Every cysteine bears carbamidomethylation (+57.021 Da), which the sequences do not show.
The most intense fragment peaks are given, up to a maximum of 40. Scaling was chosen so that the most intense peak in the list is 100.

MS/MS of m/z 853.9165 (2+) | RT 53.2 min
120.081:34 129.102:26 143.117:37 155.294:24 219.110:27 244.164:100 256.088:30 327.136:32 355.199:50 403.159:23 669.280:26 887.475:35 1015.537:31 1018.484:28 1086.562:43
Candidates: {"AEDGTFAQSGSVALEPK": 0.90}
Elemental formula: C73H115N19O28 | Calculated mass: 1705.8159 Da | Protein: Penicillin-binding protein 2a (pbp2a, Q8DNB6) | Organism: Streptococcus pneumoniae | Residues whose order the peaks leave open: A1-F6, S9-E15, P16-K17
Ions assigned: 244.164 y2, 355.199 y3-H2O, 1086.562 y11, 887.475 y9, 120.081 Imm-F, 1015.537 y10, 129.102 y1-H2O

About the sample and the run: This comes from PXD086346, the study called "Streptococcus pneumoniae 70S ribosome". Organism: Streptococcus pneumoniae TIGR4. Sample conditions: strain: TIGR4; material: purified 70S ribosome; extract: in-gel trypsin digest, three gel slices. Protein digestion was performed with trypsin. The instrument was Q Exactive HF.